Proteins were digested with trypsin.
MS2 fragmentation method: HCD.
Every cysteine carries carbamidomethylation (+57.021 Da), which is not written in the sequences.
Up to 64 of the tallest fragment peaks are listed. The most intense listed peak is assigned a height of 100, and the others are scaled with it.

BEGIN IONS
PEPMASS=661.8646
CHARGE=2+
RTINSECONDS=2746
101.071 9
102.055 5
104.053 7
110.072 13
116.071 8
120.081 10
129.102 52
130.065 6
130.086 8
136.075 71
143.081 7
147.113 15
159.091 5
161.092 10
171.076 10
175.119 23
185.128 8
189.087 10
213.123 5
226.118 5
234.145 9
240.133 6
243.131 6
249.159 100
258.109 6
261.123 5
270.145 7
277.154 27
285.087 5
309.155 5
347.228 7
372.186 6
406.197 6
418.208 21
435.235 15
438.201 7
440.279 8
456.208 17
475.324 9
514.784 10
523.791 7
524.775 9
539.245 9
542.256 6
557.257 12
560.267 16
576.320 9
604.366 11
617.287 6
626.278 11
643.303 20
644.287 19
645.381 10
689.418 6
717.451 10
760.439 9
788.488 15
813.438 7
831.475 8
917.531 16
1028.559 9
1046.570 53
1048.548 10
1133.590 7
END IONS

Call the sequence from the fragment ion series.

For the precursor at m/z 661.8646 in charge state 2+, the neutral mass is 1321.715 Da.

y-ion ladder, read starting at the C-terminus, from H2O plus a proton (19.018):
y1 147.113: +128.095 = K
y2 234.145: +87.032 = S
y3 347.228: +113.083 = L/I
y4 475.324: +128.096 = K
y5 604.366: +129.042 = E
y6 717.451: +113.085 = L/I
y7 788.488: +71.037 = A
y8 917.531: +129.043 = E
y9 1046.570: +129.039 = E
What is left from the last y ion to MH+: 276.15 = tentatively L/I + Y, order unknown

The b-ion series, read from the N-terminus, with a start of 1.007 (one proton):
b2 277.154: +276.147 = tentatively L/I + Y, order unknown
b3 406.197: +129.043 = E

The steps fix (276.147 Da)EEALEKLSK, where a mass stands for residues that they leave open. L stands for leucine or isoleucine, which have the same mass.

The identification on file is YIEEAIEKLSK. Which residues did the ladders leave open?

The gap of 276.147 is YI, calculated 276.147.
Peptide mass: 1321.713 Da (calculated).

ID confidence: 99%
Peaks accounted for: 147.11 [y1 +K], 234.15 [y2 +S], 347.23 [y3 +L], 475.32 [y4 +K], 604.37 [y5 +E], 717.45 [y6 +I], 788.49 [y7 +A], 917.53 [y8 +E], 1046.57 [y9 +E], 523.79 [y9++], 277.15 [b2 +YI], 406.20 [b3 +E], 129.10 [y1-H2O], 130.09 [y1-NH3], 1028.56 [y9-H2O], 514.78 [y9-H2O++], 249.16 [a2], 185.13 [int AI], 243.13 [int IE], 102.06 [imm. E], 136.08 [imm. Y]